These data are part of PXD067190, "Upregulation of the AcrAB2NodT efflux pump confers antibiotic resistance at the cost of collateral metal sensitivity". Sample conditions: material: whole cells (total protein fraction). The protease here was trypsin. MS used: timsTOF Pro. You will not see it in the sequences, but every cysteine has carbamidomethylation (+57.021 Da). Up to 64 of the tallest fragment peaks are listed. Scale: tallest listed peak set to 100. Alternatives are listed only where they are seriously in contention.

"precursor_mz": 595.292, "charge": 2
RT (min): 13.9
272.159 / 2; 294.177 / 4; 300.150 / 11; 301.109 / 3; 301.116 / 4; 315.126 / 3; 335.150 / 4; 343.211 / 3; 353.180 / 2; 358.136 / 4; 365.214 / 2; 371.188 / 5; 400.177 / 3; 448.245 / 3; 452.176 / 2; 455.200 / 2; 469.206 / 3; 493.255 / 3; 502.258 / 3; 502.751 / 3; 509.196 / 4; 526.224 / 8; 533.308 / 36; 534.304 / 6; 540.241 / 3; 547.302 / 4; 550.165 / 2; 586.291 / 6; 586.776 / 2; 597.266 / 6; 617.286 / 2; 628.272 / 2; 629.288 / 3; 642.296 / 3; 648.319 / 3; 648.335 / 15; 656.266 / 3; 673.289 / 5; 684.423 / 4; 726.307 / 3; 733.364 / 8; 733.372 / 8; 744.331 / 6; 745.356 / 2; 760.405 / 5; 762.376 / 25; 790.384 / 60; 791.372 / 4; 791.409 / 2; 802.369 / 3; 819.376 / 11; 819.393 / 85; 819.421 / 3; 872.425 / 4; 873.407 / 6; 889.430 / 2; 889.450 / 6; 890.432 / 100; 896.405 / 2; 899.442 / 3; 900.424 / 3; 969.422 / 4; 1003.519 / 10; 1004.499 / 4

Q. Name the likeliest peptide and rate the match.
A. ADIAGNDPAAFK (very strong, 99%)

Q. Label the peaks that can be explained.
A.
294.18: y2
365.21: y3
533.31: y5
648.34: y6
762.38: y7
819.39: y8
890.43: y9
1003.52: y10
502.26: y10(2+)
300.15: b3
371.19: b4
896.41: b10
745.36: y7-NH3
802.37: y8-NH3
872.43: y9-H2O
873.41: y9-NH3
493.26: y10-H2O(2+)
353.18: b4-H2O
272.16: a3
586.29: prec-H2O(2+)
586.78: prec-NH3(2+)
358.14: AGND internal